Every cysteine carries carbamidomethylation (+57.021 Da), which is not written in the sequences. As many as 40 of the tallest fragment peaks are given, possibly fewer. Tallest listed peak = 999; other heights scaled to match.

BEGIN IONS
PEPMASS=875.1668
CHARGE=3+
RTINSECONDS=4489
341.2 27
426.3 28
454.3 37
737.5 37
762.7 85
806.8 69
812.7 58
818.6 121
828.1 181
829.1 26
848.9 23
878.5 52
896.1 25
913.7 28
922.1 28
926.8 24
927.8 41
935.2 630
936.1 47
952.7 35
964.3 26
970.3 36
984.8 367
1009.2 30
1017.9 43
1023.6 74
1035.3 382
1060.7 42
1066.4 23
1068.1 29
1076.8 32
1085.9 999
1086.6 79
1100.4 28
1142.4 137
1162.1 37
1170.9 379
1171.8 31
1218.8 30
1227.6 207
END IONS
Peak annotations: 762.7: y13++, 828.1: y14++, 878.5: y15++, 935.2: y16++, 984.8: y17++, 1035.3: y18++, 1085.9: y19++, 1142.4: y20++, 1170.9: y21++, 1227.6: y22++, 818.6: y22+++, 341.2: b4, 454.3: b5, 737.5: b8-H2O
Matches: {"VALGITTVLTMTTINTHLRETLPK": "highly likely"}
Formula: C116H203N31O35S | Share of listed intensity explained: 79% | Cleavages seen: 10 of 23 | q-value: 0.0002 | Residues the ladder does not order: V1-A2, T12-K24

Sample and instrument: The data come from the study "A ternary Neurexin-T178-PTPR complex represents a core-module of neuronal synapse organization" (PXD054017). Organisms in this study: Mus musculus and Rattus norvegicus. Sample details: material: brain membrane fraction; treatment: affinity purification with anti-GBRA1; method: Orbitrap Elite, CID top10. The peptides come from proteins digested with trypsin. MS2 resolution: low (0.5 m/z tolerance).